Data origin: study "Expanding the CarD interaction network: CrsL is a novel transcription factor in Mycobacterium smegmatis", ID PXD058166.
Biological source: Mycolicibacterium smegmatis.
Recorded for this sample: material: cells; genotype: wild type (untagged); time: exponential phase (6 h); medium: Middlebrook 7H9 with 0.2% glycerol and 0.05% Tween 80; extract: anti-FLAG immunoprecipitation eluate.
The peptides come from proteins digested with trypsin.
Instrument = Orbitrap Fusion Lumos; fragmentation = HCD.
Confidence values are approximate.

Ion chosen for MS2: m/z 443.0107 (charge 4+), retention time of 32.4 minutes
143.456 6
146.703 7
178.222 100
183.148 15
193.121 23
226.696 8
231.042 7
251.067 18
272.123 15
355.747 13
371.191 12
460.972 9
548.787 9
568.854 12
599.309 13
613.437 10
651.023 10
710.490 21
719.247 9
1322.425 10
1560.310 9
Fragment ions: 272.123 is b3, 355.747 is y6²⁺, 371.191 is b4, 568.854 is y10²⁺, 613.437 is y5, 710.490 is y6
Rank 1: VDGVVYPLTDPPKLKK (0.90)
Molecular formula: C83H137N19O23
Error: +0.1 ppm
Cleavages seen: 5 of 15
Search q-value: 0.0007
Residues whose order the peaks leave open: V1-G3, V5-Y6, P7-D10, P12-K16